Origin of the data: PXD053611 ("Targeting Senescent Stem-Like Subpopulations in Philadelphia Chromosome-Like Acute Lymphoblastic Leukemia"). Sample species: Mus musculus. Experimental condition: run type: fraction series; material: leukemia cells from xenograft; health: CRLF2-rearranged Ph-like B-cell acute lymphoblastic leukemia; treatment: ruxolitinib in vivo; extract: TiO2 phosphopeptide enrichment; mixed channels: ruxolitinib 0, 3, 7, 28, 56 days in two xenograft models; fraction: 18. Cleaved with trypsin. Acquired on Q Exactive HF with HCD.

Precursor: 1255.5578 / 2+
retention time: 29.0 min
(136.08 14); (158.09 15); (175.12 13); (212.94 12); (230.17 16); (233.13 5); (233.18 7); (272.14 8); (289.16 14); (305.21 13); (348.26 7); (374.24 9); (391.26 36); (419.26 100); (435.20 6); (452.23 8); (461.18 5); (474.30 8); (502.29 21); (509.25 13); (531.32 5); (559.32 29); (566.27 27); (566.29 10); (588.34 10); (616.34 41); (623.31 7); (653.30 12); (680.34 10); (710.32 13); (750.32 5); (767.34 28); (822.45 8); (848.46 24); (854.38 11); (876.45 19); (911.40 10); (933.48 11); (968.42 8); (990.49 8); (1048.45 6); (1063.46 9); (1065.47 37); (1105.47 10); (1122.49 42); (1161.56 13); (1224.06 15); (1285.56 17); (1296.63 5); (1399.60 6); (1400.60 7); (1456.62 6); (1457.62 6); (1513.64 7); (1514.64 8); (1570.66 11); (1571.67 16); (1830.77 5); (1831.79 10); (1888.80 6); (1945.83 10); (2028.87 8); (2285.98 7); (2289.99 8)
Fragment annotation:
ion	m/z
b1	419.26
y14	1122.49
b4-CH4SO	616.34
y13	1065.47
a1	391.26
b3-CH4SO	559.32
y9	767.34
y6	566.27
b2-CH4SO	502.29
b6-CH4SO	876.45
y15	1285.56
y19 M+1	1571.67
y1-NH3	158.09
y3	289.16
Imm-Y	136.08
y1	175.12
y5	509.25
intact tag	305.21
b10-CH4SO	1161.56
y8	710.32
y7	653.30
y10	854.38
y19	1570.66
b7-CH4SO	933.48
b4	680.34
y14-NH3	1105.47
y11	911.40
b2	566.29
y21 M+1	1831.79
y4	452.23
y18 M+1	1514.64
y3-NH3	272.14
y12	968.42
b8-CH4SO	990.49
y16 M+1	1400.60
b3	623.31
y18	1513.64
y16	1399.60
y17 M+1	1457.62
y4-NH3	435.20
y17	1456.62
y13-NH3	1048.45
y9-NH3	750.32
y21	1830.77
Call: [+304.2071]-NM[+15.9949]GGPYGGGNYGPGGSGGSGGYGGR [99%]
Modified residues: a TMTpro tag on the N-terminus and oxidation on M2; Elemental formula: C98[13C]7H153N31[15N]2O37S; Theoretical neutral mass: 2509.1001 Da; Mass error: +0.4 ppm; Cleavages seen: 22 of 24; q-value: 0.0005; Measured neutral mass: 2509.101 Da; Residues the ladder does not order: P5-Y6